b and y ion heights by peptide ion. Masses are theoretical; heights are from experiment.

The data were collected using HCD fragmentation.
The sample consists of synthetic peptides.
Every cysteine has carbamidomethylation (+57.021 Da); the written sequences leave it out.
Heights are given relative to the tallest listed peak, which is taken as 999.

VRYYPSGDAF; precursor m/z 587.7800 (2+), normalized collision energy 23
166.086 679 y1+
237.123 260 y2+
256.177 40 b2+
340.182 20 b5++
352.150 20 y3+
383.698 20 b6++
409.172 20 y4+
419.240 30 b3+
469.722 490 b8++
505.241 539 b9++
582.303 629 b4+
593.257 360 y6+
679.356 30 b5+
756.320 10 y7+
766.388 150 b6+
823.410 80 b7+
919.383 20 y8+
938.437 779 b8+
1009.474 999 b9+

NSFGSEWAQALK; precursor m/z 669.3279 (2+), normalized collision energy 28
147.113 130 y1+
202.082 370 b2+
260.197 80 y2+
331.234 150 y3+
349.151 300 b3+
406.172 50 b4+
459.293 120 y4+
466.745 10 y8++
493.204 20 b5+
530.330 210 y5+
568.790 180 y10++
612.306 30 y11++
716.409 320 y6+
808.326 10 b7+
845.452 210 y7+
879.363 10 b8+
932.484 270 y8+
989.505 999 y9+
1078.459 10 b10+
1136.573 460 y10+
1223.605 20 y11+

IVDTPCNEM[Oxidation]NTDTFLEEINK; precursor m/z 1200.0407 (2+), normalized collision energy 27
147.113 35 y1+
213.160 71 b2+
261.156 212 y2+
328.187 82 b3+
374.240 153 y3+
429.234 129 b4+
503.282 188 y4+
632.325 188 y5+
686.318 24 b6+
745.409 141 y6+
800.361 24 b7+
892.477 82 y7+
929.403 59 b8+
937.401 12 y15++
985.927 999 y16++
993.525 94 y8+
1036.451 200 y17++
1076.439 47 b9+
1093.964 35 y18++
1108.552 59 y9+
1143.499 12 y19++
1190.482 12 b10+
1209.600 59 y10+
1323.643 71 y11+
1470.678 94 y12+
1507.604 12 b13+
1599.721 47 y13+
1654.672 12 b14+
1713.764 47 y14+
1767.756 24 b15+
1970.847 82 y16+

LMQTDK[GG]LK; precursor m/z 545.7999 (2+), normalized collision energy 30
147.113 100 y1+
245.132 270 b2+
260.197 60 y2+
373.190 80 b3+
423.738 100 y6++
474.238 20 b4+
489.258 180 y7++
502.335 140 y3+
617.362 230 y4+
718.409 729 y5+
831.403 30 b6+
846.468 999 y6+
944.487 20 b7+
977.508 290 y7+

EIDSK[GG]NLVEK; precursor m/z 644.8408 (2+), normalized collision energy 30
147.113 370 y1+
243.134 180 b2+
276.155 480 y2+
375.224 290 y3+
466.264 310 y7++
488.308 130 y4+
523.777 350 y8++
580.320 100 y9++
602.351 420 y5+
844.489 170 y6+
914.458 60 b7+
931.521 340 y7+
1013.526 60 b8+
1046.548 999 y8+
1142.569 30 b9+

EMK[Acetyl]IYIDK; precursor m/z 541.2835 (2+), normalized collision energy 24
147.113 80 y1+
261.090 40 b2+
262.140 360 y2+
375.224 240 y3+
411.242 250 y6++
431.196 80 b3+
476.762 90 y7++
538.287 999 y4+
544.280 20 b4+
651.371 579 y5+
707.343 10 b5+
820.427 10 b6+
821.477 280 y6+
952.517 10 y7+

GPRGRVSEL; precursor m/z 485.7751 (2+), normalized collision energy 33
132.102 454 y1+
155.081 91 b2+
262.656 363 b5++
311.183 91 b3+
355.706 182 b7++
408.738 91 y7++
420.228 999 b8++
457.264 182 y8++
660.367 818 y6+

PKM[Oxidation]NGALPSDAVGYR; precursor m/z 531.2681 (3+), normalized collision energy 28
175.119 40 y1+
226.155 30 b2+
308.150 30 b6++
338.182 10 y2+
364.692 70 b7++
395.204 170 y3+
413.218 20 b8++
432.714 999 y8++
456.734 20 b9++
487.233 10 b4+
489.256 60 y9++
494.272 130 y4+
514.247 60 b10++
549.766 40 b11++
565.309 120 y5+
615.292 140 b6+
680.336 140 y6+
728.376 300 b7+
767.368 180 y7+
864.421 410 y8+